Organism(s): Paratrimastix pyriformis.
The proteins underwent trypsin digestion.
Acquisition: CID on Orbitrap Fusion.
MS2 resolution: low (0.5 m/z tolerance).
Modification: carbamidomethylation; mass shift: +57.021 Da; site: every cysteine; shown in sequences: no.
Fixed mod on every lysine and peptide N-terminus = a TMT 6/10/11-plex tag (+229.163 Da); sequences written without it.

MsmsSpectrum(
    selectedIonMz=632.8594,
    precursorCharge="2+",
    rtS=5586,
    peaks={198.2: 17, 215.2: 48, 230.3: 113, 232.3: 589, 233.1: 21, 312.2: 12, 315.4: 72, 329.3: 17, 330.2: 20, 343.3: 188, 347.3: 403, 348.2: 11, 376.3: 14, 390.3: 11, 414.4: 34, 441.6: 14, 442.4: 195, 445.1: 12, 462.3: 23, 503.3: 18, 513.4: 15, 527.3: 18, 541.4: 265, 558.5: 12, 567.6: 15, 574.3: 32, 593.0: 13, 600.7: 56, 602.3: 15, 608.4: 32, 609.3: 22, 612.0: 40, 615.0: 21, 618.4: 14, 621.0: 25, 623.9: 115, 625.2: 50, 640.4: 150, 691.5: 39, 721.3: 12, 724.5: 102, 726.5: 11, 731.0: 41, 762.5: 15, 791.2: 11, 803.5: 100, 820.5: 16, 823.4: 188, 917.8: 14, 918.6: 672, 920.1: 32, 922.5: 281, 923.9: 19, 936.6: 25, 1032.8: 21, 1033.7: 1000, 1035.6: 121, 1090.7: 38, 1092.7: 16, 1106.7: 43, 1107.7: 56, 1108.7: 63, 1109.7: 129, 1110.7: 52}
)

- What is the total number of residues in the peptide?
  Peptide length = 9 residues.

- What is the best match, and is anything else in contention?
  LVVVYDDGR (prob. 0.99)

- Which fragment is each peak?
  215.2: y(2)-NH3
232.3: y(2)
315.4: a(1)
330.2: y(3)-NH3
343.3: b(1)
347.3: y(3)
414.4: a(2)
442.4: b(2)
462.3: y(4)
541.4: b(3)
608.4: y(5)-NH3
623.9: precursor-H2O^2
625.2: y(5)
640.4: b(4)
724.5: y(6)
803.5: b(5)
823.4: y(7)
918.6: b(6)
922.5: y(8)
1033.7: b(7)
1090.7: b(8)

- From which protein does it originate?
  Vacuolar protein sorting-associated protein 16 (PAPYR_4379, A0ABQ8UMW3), residues 97 to 105.

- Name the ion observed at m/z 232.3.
  The peak at m/z 232.3 is the ion y(2), which here means the last 2 residues (GR), charge 1+.

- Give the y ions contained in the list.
  y2, y3, y4, y5, y6, y7 and y8.